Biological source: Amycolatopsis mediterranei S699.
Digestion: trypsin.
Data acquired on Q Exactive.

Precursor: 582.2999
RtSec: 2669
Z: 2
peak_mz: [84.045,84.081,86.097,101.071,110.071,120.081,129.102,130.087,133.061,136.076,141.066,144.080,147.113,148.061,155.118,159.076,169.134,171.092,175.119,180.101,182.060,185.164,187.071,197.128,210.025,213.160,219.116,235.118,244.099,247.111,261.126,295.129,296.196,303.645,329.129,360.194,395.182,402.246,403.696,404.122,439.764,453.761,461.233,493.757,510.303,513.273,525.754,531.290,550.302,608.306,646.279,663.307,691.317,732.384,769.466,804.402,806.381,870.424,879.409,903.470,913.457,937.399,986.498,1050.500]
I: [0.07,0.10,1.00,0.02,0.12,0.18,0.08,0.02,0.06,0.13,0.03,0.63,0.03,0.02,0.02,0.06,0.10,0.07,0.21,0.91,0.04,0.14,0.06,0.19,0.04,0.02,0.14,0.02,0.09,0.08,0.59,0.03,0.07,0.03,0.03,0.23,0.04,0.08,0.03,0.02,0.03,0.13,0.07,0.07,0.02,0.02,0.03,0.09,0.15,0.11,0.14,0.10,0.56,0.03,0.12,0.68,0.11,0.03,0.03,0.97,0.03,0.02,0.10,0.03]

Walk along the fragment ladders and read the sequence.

The precursor, m/z 582.2999 with charge state 2+, has neutral mass 1162.585 Da.

From a start of water plus a proton (19.018), the y ions read from the C-terminal end:
y1 175.119: +156.101 = R
y3 402.246: +227.127 = a gap (could be A + R, or L/I + N, or Q + V, in either order)
y4 531.290: +129.044 = E
y5 691.317: +160.027 = C(+57.02)
y6 804.402: +113.085 = L/I
y7 903.470: +99.068 = V
y8 1050.500: +147.030 = M(+15.99)
End of the y ladder to MH+: 113.09 = L/I

Take a proton (1.007) as the start and read the b series from the N-terminus:
b2 261.126: +260.119 = a gap (could be L/I + M(+15.99), or P + Y, in either order)
b3 360.194: +99.068 = V

Result: LM(+15.99)VLC(+57.02)E<gap 227.127>R, incomplete where a mass is shown. I and L are not distinguished.

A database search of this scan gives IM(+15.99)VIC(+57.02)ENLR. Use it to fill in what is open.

NL weighs 227.127, for the gap of 227.127.
Peptide mass: 1162.584 Da (calculated).

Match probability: 0.99
Fragment matches:
| m/z | ion |
|---|---|
| 86.10 | imm. L/I |
| 903.47 | y7 |
| 804.40 | y6 |
| 261.13 | b2 |
| 691.32 | y5 |
| 360.19 | b3 |
| 175.12 | y1 |
| 197.13 | b2-CH4SO |
| 550.30 | parent-CH4SO++ |
| 219.12 | int M(+15.99)V-CO |
| 185.16 | int VI-CO |
| 531.29 | y4 |
| 247.11 | int M(+15.99)V |
| 402.25 | y3 |
| 296.20 | b3-CH4SO |
| 84.05 | imm. E-H2O |
| 493.76 | y8-CH4SO++ |
| 1050.50 | y8 |
| 525.75 | y8++ |
| 513.27 | y4-H2O |
| 213.16 | int VI |
| 404.12 | int C(+57.02)EN |